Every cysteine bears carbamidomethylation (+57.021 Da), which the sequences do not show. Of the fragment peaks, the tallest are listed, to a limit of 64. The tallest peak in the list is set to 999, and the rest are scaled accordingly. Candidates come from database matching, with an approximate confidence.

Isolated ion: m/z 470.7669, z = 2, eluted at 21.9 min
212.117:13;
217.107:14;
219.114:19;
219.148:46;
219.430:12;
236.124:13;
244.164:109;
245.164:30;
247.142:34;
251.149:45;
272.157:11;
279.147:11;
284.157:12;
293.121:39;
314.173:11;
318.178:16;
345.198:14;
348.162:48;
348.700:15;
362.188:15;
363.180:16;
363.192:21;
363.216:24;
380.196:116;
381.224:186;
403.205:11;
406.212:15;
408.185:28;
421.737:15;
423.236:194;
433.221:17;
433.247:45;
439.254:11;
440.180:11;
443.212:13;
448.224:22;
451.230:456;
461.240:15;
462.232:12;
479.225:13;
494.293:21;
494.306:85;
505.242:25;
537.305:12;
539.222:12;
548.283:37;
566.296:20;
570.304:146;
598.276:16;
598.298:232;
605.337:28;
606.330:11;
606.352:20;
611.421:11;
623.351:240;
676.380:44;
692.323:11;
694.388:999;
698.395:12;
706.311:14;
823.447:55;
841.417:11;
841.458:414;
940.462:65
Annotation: 219.114 -> internal FA, 219.148 -> a2, 244.164 -> y2, 247.142 -> b2, 251.149 -> internal IH, 318.178 -> b3, 381.224 -> y3, 451.230 -> internal AEIH, 461.240 -> internal FAEI, 494.306 -> y4, 605.337 -> y5-H2O, 606.330 -> y5-NH3, 623.351 -> y5, 676.380 -> y6-H2O, 694.388 -> y6, 823.447 -> y7-H2O, 841.458 -> y7
Ranked matches:
#1 VFAEIHPK | 0.99
Elemental formula: C45H69N11O11
Theoretical neutral mass: 939.5178 Da
Error: +1.5 ppm
Matched intensity: 65%
Cleavages seen: 6 of 7
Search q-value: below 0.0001
Taxon: Caulobacter vibrioides
Measured neutral mass: 939.519 Da
Order taken from the database: P7-K8

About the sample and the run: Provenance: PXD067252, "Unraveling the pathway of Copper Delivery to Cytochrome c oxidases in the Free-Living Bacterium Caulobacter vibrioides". Sample from Caulobacter vibrioides NA1000. The sample: strain: NA1000; material: whole cells. Protease: trypsin. The peptides were measured on timsTOF Pro.